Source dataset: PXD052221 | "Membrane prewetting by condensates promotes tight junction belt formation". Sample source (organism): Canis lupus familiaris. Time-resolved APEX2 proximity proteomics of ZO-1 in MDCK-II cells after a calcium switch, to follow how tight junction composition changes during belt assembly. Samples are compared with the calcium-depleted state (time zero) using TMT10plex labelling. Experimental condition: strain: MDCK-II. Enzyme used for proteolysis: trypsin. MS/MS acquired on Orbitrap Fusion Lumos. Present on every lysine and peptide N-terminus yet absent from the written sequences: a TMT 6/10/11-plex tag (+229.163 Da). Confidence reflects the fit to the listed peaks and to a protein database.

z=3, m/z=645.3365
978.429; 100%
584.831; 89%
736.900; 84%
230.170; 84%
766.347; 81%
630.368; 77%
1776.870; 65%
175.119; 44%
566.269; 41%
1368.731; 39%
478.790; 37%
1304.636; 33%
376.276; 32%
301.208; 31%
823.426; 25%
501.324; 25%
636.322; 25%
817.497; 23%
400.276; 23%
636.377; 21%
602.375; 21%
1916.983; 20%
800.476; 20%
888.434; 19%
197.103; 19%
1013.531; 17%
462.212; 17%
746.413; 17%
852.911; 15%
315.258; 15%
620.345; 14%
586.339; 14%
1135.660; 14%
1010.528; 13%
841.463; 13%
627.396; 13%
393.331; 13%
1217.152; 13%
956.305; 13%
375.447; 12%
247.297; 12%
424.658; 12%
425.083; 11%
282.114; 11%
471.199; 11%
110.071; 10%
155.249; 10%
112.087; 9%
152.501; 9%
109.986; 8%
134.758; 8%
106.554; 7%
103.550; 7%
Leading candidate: AVTELGRPDAESW[+3.9949]NR (0.90)
Mods: oxidation to kynurenine on W13
Formula: C79[13C]4H133N24[15N]O28
Calculated monoisotopic mass: 1932.9856 Da
Error: +1.0 ppm
Bond coverage: 11 of 14
Neutral mass: 1932.988 Da
Order not shown by the fragments: L5-G6, P8-D9, S12-W13
Matched peaks:
112.09  immonium R-NH3
175.12  y1
230.17  whole tag
301.21  b1
400.28  b2
462.21  y3-NH3
478.79  b7++
501.32  b3
566.27  y4
584.83  b9++
602.38  a4
620.35  b10++
630.37  b4
766.35  y6
800.48  b6
823.43  b13++
978.43  y8
1304.64  y11
1368.73  b11